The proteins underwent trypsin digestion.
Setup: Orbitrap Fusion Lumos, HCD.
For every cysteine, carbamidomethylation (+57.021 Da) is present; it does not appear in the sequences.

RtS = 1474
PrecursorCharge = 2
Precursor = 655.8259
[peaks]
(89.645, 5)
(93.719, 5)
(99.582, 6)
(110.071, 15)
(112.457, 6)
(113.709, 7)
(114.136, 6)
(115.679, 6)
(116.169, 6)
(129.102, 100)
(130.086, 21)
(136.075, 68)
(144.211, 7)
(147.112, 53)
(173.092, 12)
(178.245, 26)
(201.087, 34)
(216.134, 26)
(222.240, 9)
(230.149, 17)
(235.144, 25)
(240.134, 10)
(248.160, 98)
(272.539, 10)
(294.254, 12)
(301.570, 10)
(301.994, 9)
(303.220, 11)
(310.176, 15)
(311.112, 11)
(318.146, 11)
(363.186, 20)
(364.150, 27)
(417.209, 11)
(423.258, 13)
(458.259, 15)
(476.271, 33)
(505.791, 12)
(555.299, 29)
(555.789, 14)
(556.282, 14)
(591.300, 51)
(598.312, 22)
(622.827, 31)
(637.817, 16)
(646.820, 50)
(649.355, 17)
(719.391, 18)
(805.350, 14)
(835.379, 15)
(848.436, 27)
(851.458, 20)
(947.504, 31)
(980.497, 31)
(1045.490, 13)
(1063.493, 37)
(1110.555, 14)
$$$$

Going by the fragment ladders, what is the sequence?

Converting the precursor at m/z 655.8259 (2+) to neutral mass gives 1309.637 Da.

y series, C-terminal end first, starting from the mass of water plus a proton (19.018):
y1 147.112: +128.094 = K
y2 248.160: +101.048 = T
y3 363.186: +115.026 = D
y4 476.271: +113.085 = L/I
y5 591.300: +115.029 = perhaps D
y6 719.391: +128.091 = K
y7 848.436: +129.045 = E
y8 947.504: +99.068 = V
Final y -> MH+: 363.14 = a gap of unknown composition

b-ion series, N-terminus onward, starting at 1.007 (a proton):
b2 201.087: +200.080 = a gap (could be A + E, in either order)
b3 364.150: +163.063 = Y
b 835.379: +471.229 = a gap of unknown composition
b 1063.493: +228.114 = a gap (could be D + L/I, or E + V, in either order)
Delta (MH+ - H2O - last b): 229.14 = a gap (could be K + T, in either order)

Reading, N- to C-terminus: <200.080>YVEK<115.029>LDTK (unresolved stretches are given as masses). Read L as L or I.

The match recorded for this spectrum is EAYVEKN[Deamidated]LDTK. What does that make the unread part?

The gap of 200.080 is EA, calculated 200.080.
The gap of 115.029 is N[Deamidated], calculated 115.027.
Peptide mass: 1309.640 Da (calculated).

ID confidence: 99%
Peak assignments:
* 147.11 = y1
* 248.16 = y2
* 363.19 = y3
* 476.27 = y4
* 591.30 = y5
* 719.39 = y6
* 848.44 = y7
* 947.50 = y8
* 555.79 = y9++
* 201.09 = b2
* 364.15 = b3
* 835.38 = b7
* 1063.49 = b9
* 129.10 = y1-H2O
* 130.09 = y1-NH3
* 230.15 = y2-H2O
* 458.26 = y4-H2O
* 1045.49 = b9-H2O
* 173.09 = a2
* 646.82 = parent-H2O++
* 136.08 = immonium Y